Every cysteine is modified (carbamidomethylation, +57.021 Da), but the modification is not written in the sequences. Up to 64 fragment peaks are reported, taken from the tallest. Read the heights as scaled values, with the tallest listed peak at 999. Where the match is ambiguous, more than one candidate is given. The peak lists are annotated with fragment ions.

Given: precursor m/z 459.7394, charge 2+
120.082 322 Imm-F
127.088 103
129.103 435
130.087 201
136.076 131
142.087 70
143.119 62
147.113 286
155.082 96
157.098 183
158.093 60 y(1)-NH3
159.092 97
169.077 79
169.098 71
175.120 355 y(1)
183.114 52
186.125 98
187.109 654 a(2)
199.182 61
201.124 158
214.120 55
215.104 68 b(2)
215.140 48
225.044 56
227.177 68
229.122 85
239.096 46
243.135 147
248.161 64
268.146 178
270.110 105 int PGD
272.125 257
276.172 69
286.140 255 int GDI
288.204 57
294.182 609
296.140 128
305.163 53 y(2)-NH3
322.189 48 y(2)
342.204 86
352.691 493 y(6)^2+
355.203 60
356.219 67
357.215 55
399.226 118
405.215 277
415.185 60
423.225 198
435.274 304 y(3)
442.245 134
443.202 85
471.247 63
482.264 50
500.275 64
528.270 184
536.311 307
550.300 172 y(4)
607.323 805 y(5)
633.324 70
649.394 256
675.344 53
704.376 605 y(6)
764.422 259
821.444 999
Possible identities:
1. DVPGDIFR: firm, 99%
PTMs: none; Molecular formula: C41H63N11O13; Precursor mass error: +3.9 ppm; Bond coverage: 6 of 7; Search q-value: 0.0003; Order not fixed by the main ion series: D1-V2

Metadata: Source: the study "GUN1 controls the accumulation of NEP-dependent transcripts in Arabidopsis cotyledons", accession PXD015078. The specimen is from Arabidopsis thaliana. Experimental condition: strain: Col-0; genotype: wild type; material: seedlings (cotyledons); treatment: none (no lincomycin); time: 6 days after sowing; extract: soluble protein fraction. Proteins were subjected to digestion with trypsin. The experiment used Q Exactive as its mass spectrometer.